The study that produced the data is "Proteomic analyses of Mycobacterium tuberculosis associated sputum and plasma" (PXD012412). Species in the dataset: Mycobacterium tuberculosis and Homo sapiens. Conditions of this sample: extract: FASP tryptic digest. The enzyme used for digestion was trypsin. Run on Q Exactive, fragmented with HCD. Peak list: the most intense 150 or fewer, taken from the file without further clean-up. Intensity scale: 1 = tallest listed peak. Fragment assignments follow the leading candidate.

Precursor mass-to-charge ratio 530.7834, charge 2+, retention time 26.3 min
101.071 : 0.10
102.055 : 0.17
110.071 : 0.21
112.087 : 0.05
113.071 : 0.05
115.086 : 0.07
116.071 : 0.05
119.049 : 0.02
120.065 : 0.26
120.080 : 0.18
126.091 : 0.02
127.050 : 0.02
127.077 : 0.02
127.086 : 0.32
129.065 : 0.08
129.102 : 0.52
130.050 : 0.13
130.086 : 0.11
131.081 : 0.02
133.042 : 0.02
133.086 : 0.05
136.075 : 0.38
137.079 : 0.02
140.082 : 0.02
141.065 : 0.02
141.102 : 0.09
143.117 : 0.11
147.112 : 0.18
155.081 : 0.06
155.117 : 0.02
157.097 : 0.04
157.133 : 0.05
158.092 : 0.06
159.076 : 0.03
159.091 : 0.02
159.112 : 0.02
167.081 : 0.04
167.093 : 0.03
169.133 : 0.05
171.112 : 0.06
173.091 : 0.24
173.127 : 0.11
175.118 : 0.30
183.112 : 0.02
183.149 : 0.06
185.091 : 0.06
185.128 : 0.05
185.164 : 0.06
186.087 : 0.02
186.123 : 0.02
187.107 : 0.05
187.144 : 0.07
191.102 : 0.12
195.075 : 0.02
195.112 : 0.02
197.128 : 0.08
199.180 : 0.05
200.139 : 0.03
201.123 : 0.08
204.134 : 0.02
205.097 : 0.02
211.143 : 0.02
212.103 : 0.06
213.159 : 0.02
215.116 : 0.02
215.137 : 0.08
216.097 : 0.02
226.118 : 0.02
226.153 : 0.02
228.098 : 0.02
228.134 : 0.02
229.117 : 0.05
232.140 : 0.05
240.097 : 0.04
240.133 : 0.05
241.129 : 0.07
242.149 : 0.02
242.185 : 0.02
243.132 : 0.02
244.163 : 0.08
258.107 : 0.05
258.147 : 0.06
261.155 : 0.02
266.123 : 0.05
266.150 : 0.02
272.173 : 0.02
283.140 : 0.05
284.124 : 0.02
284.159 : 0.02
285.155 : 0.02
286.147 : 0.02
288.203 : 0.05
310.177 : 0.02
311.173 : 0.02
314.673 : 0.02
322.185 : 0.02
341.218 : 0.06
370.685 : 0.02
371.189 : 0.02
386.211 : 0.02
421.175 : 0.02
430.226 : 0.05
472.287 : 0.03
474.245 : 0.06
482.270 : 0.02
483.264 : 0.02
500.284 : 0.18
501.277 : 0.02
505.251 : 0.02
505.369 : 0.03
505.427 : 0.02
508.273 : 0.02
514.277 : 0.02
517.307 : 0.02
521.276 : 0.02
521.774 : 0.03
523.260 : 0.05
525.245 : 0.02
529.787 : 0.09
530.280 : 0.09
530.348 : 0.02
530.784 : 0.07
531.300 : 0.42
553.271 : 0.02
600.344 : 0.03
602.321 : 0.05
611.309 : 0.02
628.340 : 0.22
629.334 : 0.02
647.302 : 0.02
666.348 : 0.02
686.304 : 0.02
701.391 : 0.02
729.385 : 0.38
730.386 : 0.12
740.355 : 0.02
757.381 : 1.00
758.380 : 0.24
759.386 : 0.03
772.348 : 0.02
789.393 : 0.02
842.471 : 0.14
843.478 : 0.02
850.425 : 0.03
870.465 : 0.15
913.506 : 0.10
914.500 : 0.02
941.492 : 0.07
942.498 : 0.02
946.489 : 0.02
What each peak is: 120.065 y1; 191.102 y2; 500.284 b4; 628.340 b5; 314.673 b5++; 757.381 b6; 870.465 b7; 102.055 y1-H2O; 173.091 y2-H2O; 241.129 b2-NH3; 482.270 b4-H2O; 611.309 b5-NH3; 740.355 b6-NH3; 370.685 b6-NH3++; 472.287 a4; 600.344 a5; 729.385 a6; 842.471 a7; 521.774 parent-H2O++; 530.784 parent++; 371.189 int(LEQ); 101.071 imm. Q; 112.087 imm. R-NH3; 730.386 a6 M+1; 758.380 b6 M+1; 759.386 b6 M+2; 843.478 a7 M+1
First choice: TRLEQEIAT, secure
Modified residues: none
Molecular formula: C44H77N13O17
Theoretical neutral mass: 1059.5560 Da
Intensity explained: 35%
Bond coverage: 5 of 8
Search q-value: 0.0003
Order taken from the database: T1-E4